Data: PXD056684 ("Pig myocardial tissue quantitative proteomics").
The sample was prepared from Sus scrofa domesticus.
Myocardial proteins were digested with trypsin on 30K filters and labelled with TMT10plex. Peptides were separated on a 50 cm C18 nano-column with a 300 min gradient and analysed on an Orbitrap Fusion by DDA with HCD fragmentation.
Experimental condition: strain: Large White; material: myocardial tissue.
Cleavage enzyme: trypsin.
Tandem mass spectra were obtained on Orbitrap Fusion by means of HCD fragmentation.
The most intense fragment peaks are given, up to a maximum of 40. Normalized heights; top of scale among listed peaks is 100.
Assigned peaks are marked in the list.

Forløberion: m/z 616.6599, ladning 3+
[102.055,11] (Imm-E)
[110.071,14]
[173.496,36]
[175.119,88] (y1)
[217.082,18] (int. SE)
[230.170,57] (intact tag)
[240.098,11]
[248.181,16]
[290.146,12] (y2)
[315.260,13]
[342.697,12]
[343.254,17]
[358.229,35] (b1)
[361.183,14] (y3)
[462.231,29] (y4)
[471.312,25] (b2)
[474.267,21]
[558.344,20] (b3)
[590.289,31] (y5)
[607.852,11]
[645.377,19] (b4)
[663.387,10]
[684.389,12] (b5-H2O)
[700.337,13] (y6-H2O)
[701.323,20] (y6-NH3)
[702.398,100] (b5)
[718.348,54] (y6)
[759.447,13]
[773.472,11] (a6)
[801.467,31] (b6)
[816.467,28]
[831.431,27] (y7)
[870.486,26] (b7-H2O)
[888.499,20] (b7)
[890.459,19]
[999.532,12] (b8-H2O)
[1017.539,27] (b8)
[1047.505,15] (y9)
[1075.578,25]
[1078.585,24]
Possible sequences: {"(+229.16)-QLSSGVSEIQQTADR": 0.99}
Precursor error: -0.5 ppm
Intensity explained: 73%
Neutral mass: 1846.958 Da
Residues the ladder does not order: none